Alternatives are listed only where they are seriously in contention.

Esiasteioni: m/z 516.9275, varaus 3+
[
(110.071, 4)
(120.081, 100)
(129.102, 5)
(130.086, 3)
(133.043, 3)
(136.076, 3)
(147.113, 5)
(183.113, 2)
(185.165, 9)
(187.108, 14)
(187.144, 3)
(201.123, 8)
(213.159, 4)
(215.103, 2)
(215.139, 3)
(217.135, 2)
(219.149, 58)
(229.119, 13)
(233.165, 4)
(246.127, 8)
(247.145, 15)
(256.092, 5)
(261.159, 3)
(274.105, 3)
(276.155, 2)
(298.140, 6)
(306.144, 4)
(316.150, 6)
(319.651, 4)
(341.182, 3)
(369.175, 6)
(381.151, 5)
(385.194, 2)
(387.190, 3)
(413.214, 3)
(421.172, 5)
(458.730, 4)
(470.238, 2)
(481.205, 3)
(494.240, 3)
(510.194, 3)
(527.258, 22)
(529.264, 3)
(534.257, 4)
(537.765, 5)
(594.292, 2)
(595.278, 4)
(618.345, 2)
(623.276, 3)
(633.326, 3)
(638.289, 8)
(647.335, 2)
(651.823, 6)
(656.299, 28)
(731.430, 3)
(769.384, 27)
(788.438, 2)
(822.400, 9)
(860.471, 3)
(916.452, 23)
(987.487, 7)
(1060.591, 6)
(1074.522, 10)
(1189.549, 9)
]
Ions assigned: 147.11 is y1 +K, 276.16 is y2 +E, 413.21 is y3 +H, 470.24 is y4 +G, 527.26 is y5 +G, 656.30 is y6 +E, 769.38 is y7 +L, 385.19 is y7(2+), 916.45 is y8 +F, 458.73 is y8(2+), 987.49 is y9 +A, 1074.52 is y10 +S, 537.77 is y10(2+), 1189.55 is y11 +D, 595.28 is y11(2+), 651.82 is y12(2+) +L, 247.15 is b2 +FV, 633.33 is b6, 129.10 is y1-H2O, 130.09 is y1-NH3, 638.29 is y6-H2O, 319.65 is y6-H2O(2+), 219.15 is a2, 185.17 is int(VL-CO), 201.12 is int(LD-CO), 213.16 is int(VL), 229.12 is int(LD), 233.17 is int(FL-CO), 256.09 is int(DSA-H2O), 261.16 is int(FL), 274.11 is int(DSA), 298.14 is int(LDS-H2O), 306.14 is int(SAF), 316.15 is int(LDS), 381.15 is int(EGGH), 387.19 is int(LDSA), 421.17 is int(DSAF), 110.07 is immonium H, 120.08 is immonium F
Proposed sequence: FVLDSAFLEGGHEK
Confidence: 99%
Modified residues: none
Elemental formula: C71H105N17O22
Mass error: -0.9 ppm
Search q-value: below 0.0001
Measured neutral mass: 1547.761 Da
Residues whose order the peaks leave open: F1-V2

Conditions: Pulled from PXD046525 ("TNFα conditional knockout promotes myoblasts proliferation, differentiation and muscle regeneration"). Taxon: Mus musculus. Sample details: material: primary myoblasts; genotype: floxed control (Tnf flox); time: 2 days differentiation; extract: cytoplasmic protein fraction. Digestion enzyme: trypsin. Recorded with HCD fragmentation (instrument: Orbitrap Exploris 480).